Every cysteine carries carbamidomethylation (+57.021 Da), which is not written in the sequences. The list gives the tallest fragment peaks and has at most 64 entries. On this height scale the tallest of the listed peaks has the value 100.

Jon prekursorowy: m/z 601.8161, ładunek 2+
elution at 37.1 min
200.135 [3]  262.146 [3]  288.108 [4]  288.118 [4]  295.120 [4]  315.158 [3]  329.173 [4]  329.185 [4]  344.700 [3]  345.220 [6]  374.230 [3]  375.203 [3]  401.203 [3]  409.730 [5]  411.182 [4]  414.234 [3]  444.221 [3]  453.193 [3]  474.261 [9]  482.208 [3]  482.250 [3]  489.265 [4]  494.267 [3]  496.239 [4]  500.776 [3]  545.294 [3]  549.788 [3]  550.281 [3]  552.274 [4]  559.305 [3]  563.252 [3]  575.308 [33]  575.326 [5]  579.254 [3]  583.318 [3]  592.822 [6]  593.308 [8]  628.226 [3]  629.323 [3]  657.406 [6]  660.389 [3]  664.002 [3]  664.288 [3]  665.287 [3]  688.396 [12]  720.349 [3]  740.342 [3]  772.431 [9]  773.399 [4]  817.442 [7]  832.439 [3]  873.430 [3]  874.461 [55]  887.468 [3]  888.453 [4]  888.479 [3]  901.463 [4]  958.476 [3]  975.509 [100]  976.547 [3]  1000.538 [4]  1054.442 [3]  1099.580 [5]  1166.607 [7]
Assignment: NITGELTEAVR
Estimated probability: 99%
Lower-ranked matches: -
Mods: none | Formula: C50H87N15O19 | Calculated monoisotopic mass: 1201.6303 Da | Intensity explained: 59% | Bond coverage: 7 of 10 | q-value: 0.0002 | Observed mass: 1201.618 Da | Residues the ladder does not order: N1-I2, A9-R11
Peak identities: int TGE = 288.118 | b3 = 329.185 | y6++ = 344.700 | y3 = 345.220 | int ITGE = 401.203 | y4 = 474.261 | y5 = 575.308 | p-H2O++ = 592.822 | p-NH3++ = 593.308 | y6 = 688.396 | y7 = 817.442 | y8 = 874.461 | y9-NH3 = 958.476 | y9 = 975.509

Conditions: The digestion used trypsin.